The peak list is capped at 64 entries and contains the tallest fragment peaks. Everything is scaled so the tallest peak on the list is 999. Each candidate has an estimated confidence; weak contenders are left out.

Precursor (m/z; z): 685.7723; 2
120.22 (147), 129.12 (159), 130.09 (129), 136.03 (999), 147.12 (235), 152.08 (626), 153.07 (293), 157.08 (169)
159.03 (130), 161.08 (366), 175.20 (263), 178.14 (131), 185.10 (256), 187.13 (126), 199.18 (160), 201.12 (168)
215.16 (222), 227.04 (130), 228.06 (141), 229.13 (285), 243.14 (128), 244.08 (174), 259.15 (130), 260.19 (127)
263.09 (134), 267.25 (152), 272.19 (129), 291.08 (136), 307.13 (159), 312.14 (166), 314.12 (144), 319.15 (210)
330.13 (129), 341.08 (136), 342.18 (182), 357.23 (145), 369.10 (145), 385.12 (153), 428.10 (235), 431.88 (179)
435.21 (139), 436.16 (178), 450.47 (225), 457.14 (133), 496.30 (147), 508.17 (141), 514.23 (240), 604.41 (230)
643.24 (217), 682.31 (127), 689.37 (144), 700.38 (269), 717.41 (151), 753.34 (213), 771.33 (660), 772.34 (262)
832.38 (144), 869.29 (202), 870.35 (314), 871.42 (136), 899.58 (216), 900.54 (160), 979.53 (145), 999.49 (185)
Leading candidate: ADS(ph)EEEGAVELAA
Confidence: very strong, 99%
Close rivals: nothing close
Chemical formula: C52H84N13O28P; Calculated mass: 1369.5286 Da; Precursor error: +1.0 ppm; Intensity explained: 25%
Peak annotations: 161.08 (y2), 187.13 (b2), 869.29 (b8), 385.12 (b4-H3PO4), 514.23 (b5-H3PO4), 643.24 (b6-H3PO4), 700.38 (b7-H3PO4), 771.33 (b8-H3PO4), 870.35 (b9-H3PO4), 159.03 (a2), 999.49 (b10-H3PO4 or y10-H2O), 772.34 (b8-H3PO4 M+1), 871.42 (b9-H3PO4 M+1)

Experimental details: Taxonomy: Mus musculus. These spectra were measured on Orbitrap Fusion Lumos. Expect fragment mass errors of up to 0.5 m/z.